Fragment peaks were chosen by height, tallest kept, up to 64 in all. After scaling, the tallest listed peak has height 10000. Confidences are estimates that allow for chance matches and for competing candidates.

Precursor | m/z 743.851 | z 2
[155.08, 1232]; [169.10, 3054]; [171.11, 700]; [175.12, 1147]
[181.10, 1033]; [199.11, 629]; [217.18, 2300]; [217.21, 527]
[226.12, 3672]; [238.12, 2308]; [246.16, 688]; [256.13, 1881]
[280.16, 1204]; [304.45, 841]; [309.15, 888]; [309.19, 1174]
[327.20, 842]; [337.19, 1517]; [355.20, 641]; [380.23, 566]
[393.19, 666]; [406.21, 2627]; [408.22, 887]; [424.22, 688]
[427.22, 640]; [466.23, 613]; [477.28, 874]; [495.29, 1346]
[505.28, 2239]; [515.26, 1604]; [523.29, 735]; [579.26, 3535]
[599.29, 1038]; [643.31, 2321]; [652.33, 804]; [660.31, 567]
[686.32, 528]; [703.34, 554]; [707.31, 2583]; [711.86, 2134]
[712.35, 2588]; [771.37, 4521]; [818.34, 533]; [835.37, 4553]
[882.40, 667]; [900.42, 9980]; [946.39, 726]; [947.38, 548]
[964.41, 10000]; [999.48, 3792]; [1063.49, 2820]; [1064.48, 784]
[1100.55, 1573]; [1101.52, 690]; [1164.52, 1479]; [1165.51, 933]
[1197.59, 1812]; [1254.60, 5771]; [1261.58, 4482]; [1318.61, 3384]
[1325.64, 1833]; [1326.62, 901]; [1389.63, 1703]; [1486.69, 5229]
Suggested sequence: PAGPTVEQQGEM[Oxidation]AR [almost certain, 99%]
PTMs: oxidation on M12; Chemical formula: C60H99N19O23S; Calculated mass: 1485.6882 Da; Explained intensity: 80%; Bond coverage: 12 of 13; Protein: Delta-1-pyrroline-5-carboxylate synthase (ALDH18A1, P54886); Position in protein: 358-371; Order not shown by the fragments: G10-E11
Fragment ions: 155.08: GP internal, 169.10: b2, 171.11: PT-CO internal, 175.12: y1, 181.10: PT-H2O internal, 199.11: PT internal, 226.12: b3, 238.12: GPT-H2O internal, 246.16: y2, 256.13: GPT internal, 355.20: GPTV internal, 393.19: y3, 406.21: b5-H2O, 424.22: b5, 427.22: PTVE internal, 495.29: a6, 505.28: b6-H2O, 515.26: y5-CH4SO, 523.29: b6, 579.26: y5, 643.31: y6-CH4SO, 652.33: b7, 686.32: y13-H2O(2+), 707.31: y6, 771.37: y7-CH4SO, 818.34: y7-NH3, 835.37: y7, 900.42: y8-CH4SO, 946.39: y8-H2O, 947.38: y8-NH3, 964.41: y8, 999.48: y9-CH4SO, 1063.49: y9, 1164.52: y10, 1197.59: y11-CH4SO, 1254.60: y12-CH4SO, 1261.58: y11, 1318.61: y12, 1325.64: y13-CH4SO, 1389.63: y13, 1486.69: parent

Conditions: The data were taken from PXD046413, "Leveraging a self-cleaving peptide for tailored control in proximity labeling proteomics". Origin (species): Homo sapiens. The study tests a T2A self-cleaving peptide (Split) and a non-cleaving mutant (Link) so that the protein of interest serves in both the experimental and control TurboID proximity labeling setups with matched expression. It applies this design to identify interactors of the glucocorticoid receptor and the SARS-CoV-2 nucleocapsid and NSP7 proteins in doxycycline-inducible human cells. Sample details: material: cells; extract: streptavidin pull-down of biotinylated proteins. Protease used: trypsin. Spectra from Q Exactive HF. Multiply charged fragments may be listed at their singly charged m/z, since the data were charge-deconvoluted.